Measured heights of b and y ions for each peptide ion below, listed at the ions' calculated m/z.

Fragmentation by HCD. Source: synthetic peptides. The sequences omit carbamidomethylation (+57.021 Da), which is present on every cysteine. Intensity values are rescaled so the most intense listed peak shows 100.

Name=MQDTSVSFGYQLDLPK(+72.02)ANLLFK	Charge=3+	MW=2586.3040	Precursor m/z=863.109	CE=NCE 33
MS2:
mz=147.113 int=29.17 = y1
mz=204.136 int=7.67 = y3²⁺
mz=260.106 int=12.85 = b2
mz=294.181 int=20.85 = y2
mz=375.133 int=10.00 = b3
mz=407.265 int=7.31 = y3
mz=501.803 int=45.17 = y8²⁺
mz=558.345 int=6.65 = y9²⁺
mz=634.392 int=7.79 = y5
mz=705.429 int=17.05 = y6
mz=905.545 int=7.89 = y7
mz=953.403 int=11.58 = b9
mz=1002.598 int=100.00 = y8
mz=1115.682 int=9.05 = y9
mz=1230.709 int=25.90 = y10

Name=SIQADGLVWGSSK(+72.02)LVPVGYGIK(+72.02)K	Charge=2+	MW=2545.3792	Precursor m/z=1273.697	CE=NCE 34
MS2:
mz=147.113 int=9.33 = y1
mz=201.123 int=8.86 = b2
mz=329.182 int=9.00 = b3
mz=347.229 int=16.71 = y2
mz=400.219 int=4.06 = b4
mz=460.313 int=5.23 = y3
mz=515.246 int=8.11 = b5
mz=517.334 int=12.35 = y4
mz=572.267 int=5.94 = b6
mz=680.398 int=6.22 = y5
mz=685.352 int=6.86 = b7
mz=737.419 int=21.86 = y6
mz=933.540 int=100.00 = y8
mz=1032.609 int=14.69 = y9
mz=1145.693 int=5.15 = y10
mz=1762.974 int=5.86 = y15

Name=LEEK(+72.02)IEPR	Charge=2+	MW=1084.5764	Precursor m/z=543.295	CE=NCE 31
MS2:
mz=175.119 int=100.00 = y1
mz=243.134 int=51.03 = b2
mz=272.172 int=80.76 = y2
mz=357.711 int=3.13 = y5²⁺
mz=372.177 int=9.71 = b3
mz=401.214 int=31.20 = y3
mz=422.232 int=3.88 = y6²⁺
mz=486.753 int=1.00 = y7²⁺
mz=514.298 int=44.04 = y4
mz=572.293 int=5.73 = b4
mz=685.377 int=0.77 = b5
mz=714.414 int=21.91 = y5
mz=814.419 int=1.41 = b6
mz=843.457 int=69.04 = y6
mz=972.500 int=21.24 = y7

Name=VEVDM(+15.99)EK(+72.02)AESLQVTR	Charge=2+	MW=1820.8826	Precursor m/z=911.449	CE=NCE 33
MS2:
mz=175.119 int=56.15 = y1
mz=229.118 int=92.48 = b2
mz=276.167 int=42.07 = y2
mz=328.187 int=10.02 = b3
mz=375.235 int=34.06 = y3
mz=503.294 int=29.59 = y4
mz=616.378 int=11.33 = y5
mz=703.410 int=51.76 = y6
mz=832.452 int=49.85 = y7
mz=903.489 int=100.00 = y8
mz=1103.605 int=37.35 = y9
mz=1232.648 int=31.30 = y10

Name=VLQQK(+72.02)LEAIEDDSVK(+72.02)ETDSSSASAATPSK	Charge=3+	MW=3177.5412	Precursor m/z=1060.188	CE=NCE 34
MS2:
mz=147.113 int=20.15 = y1
mz=213.160 int=10.36 = b2
mz=234.145 int=23.03 = y2
mz=331.198 int=100.00 = y3
mz=341.218 int=15.03 = b3
mz=432.245 int=46.95 = y4
mz=469.277 int=7.17 = b4
mz=503.282 int=18.05 = y5
mz=574.320 int=11.11 = y6
mz=661.352 int=16.30 = y7
mz=669.393 int=21.36 = b5
mz=732.389 int=9.20 = y8
mz=782.477 int=8.50 = b6
mz=819.421 int=11.02 = y9
mz=906.453 int=9.88 = y10
mz=911.520 int=20.02 = b7
mz=982.557 int=32.03 = b8
mz=993.485 int=20.10 = y11
mz=1095.641 int=14.22 = b9
mz=1108.512 int=16.94 = y12
mz=1209.559 int=29.86 = y13
mz=1338.602 int=28.10 = y14
mz=1538.718 int=19.56 = y15

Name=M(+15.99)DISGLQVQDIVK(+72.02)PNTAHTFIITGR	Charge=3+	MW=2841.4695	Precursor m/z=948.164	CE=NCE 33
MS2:
mz=175.119 int=6.69 = y1
mz=232.140 int=3.62 = y2
mz=263.070 int=25.17 = b2
mz=333.188 int=6.95 = y3
mz=376.154 int=29.59 = b3
mz=446.272 int=8.52 = y4
mz=463.186 int=4.71 = b4
mz=520.207 int=6.37 = b5
mz=559.356 int=4.77 = y5
mz=615.833 int=1.64 = y11²⁺
mz=633.291 int=6.06 = b6
mz=664.359 int=18.71 = y12²⁺
mz=706.425 int=6.18 = y6
mz=761.350 int=3.32 = b7
mz=764.418 int=15.26 = y13²⁺
mz=807.472 int=11.84 = y7
mz=813.952 int=2.88 = y14²⁺
mz=860.418 int=3.91 = b8
mz=870.494 int=2.97 = y15²⁺
mz=928.007 int=2.92 = y16²⁺
mz=944.531 int=12.51 = y8
mz=992.037 int=4.21 = y17²⁺
mz=1015.568 int=5.76 = y9
mz=1041.571 int=4.36 = y18²⁺
mz=1116.616 int=6.10 = y10
mz=1190.653 int=1.90 = y21²⁺
mz=1230.659 int=4.02 = y11
mz=1234.169 int=2.25 = y22²⁺
mz=1327.712 int=100.00 = y12
mz=1527.828 int=22.23 = y13
mz=1626.896 int=10.52 = y14
mz=1739.980 int=2.17 = y15
mz=1855.007 int=1.76 = y16

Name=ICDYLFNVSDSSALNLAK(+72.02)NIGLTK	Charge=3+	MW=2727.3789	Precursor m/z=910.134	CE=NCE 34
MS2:
mz=147.113 int=25.90 = y1
mz=248.160 int=51.03 = y2
mz=361.245 int=20.91 = y3
mz=418.266 int=83.40 = y4
mz=515.319 int=4.99 = y9²⁺
mz=531.350 int=32.10 = y5
mz=645.393 int=61.23 = y6
mz=845.509 int=76.86 = y7
mz=916.546 int=100.00 = y8
mz=1029.630 int=40.04 = y9
mz=1143.673 int=59.57 = y10
mz=1256.757 int=28.25 = y11